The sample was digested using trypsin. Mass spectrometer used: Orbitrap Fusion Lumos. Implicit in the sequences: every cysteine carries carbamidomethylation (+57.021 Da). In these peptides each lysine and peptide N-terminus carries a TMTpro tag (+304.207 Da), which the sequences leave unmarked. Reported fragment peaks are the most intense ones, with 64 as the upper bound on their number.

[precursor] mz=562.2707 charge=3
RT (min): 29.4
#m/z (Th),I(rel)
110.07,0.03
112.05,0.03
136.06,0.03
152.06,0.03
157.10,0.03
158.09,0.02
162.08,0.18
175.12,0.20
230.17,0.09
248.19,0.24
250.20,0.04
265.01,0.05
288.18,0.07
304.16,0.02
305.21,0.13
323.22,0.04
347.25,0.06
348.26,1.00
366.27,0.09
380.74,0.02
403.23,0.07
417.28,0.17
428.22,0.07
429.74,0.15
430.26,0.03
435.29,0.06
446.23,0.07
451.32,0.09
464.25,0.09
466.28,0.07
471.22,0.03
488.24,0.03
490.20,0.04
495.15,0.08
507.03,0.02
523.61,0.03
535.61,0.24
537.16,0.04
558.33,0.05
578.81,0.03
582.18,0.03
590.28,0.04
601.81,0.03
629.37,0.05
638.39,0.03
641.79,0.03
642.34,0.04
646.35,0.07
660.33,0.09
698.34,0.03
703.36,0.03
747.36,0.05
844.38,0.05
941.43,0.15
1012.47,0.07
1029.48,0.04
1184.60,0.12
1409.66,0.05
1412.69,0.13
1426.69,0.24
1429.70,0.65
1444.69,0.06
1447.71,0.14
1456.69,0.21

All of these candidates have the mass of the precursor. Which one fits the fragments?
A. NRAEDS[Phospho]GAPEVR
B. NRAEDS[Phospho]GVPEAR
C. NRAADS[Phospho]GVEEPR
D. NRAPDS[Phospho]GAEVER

D: NRAPDS[Phospho]GAEVER.

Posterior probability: 0.99
Matched peaks: {"y1 +R": 175.12, "y2 +E": 304.16, "y3 +V": 403.23, "y6 +GAE": 660.33, "b2 2+ +NR": 288.18, "b5 2+ +APD": 429.74, "b9 2+": 641.79, "y1-NH3": 158.09, "y8-H3PO4": 844.38, "y9-H3PO4": 941.43, "y9-H3PO4 2+": 471.22, "y10-H3PO4": 1012.47, "b2-NH3": 558.33, "b3-NH3": 629.37, "b6-H3PO4 2+": 464.25, "b9-H3PO4": 1184.60, "b10-H3PO4 2+": 642.34, "tag ion": 305.21}